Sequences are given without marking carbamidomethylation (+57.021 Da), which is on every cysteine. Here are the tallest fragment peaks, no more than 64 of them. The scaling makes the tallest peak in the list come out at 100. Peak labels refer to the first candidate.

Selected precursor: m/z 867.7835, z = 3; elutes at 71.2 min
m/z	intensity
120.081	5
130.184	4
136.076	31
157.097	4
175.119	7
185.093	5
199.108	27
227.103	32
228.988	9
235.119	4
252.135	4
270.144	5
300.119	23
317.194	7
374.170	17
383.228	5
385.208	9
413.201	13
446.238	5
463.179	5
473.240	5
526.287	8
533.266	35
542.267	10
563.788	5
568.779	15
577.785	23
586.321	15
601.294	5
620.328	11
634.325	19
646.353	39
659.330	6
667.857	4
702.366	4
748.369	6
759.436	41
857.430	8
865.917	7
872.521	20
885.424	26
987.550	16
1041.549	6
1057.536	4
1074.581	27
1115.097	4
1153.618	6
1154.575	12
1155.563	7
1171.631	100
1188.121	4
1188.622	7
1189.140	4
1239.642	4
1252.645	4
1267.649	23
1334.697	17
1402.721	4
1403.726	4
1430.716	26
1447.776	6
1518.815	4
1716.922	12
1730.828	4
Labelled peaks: y1 175.119, y3 317.194, y4 446.238, y5 533.266, y6 646.353, y7 759.436, y8 872.521, y9 987.550, y10 1074.581, y11 1171.631, y11++ 586.321, y12 1334.697, y12++ 667.857, y13 1447.776, y14 1518.815, y16 1716.922, y21++ 1188.121, y22++ 1252.645, b2 227.103, b3 374.170, b4 473.240, b5 601.294, b6 748.369, b7 885.424, b9++ 542.267, b10 1154.575, b10++ 577.785, b11 1267.649, b11++ 634.325, b12 1430.716, y11-H2O 1153.618, y12-NH3++ 659.330, b10-H2O++ 568.779, a2 199.108, a7 857.430, a12 1402.721, PS-CO internal 157.097, PS internal 185.093, HP internal 235.119, PTA-H2O internal 252.135, PTA internal 270.144, PSD internal 300.119, PTAL internal 383.228, PSDI internal 413.201, PSDIL internal 526.287, immonium F 120.081, immonium Y 136.076, y21++ 13C 1188.622, a12 13C 1403.726
Likeliest peptide: PEFVQFHPTALYPSDILISEAAR (prob. 99%)
Modified residues: none; Molecular formula: C121H181N29O35; Cleavages seen: 20 of 22; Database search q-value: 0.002; Measured neutral mass: 2600.329 Da; Cleavage: one end was not made by the enzyme

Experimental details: Sample conditions: organism: Metallosphaera javensis and Candidatus Micrarchaeota ARM-1; material: whole cells; treatment: co-culture with symbiont ARM-1. Proteolytic enzyme: trypsin. Mass spectrometer: Orbitrap Exploris 480. Fragmentation method: HCD.